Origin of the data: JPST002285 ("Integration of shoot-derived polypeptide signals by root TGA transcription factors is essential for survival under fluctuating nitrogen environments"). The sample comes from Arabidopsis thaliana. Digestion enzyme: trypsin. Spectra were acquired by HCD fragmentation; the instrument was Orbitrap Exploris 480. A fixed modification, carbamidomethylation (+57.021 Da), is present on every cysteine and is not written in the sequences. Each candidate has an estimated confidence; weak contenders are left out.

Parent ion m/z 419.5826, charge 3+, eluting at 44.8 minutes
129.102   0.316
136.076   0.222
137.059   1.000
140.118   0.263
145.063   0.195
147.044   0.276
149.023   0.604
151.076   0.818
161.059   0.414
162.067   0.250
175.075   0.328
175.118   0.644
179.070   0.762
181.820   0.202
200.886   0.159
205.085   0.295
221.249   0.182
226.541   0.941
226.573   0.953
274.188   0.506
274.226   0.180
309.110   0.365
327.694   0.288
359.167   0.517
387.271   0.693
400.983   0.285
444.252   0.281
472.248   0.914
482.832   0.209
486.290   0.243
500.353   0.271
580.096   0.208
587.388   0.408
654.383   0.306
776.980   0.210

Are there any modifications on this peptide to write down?
No, none.

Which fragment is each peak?
175.118 [y1], 274.188 [y2], 387.271 [y3], 500.353 [y4], 587.388 [y5], 359.167 [b3], 472.248 [b4], 444.252 [a4]

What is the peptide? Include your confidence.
{"SRDLPTSLLVR": "99%"}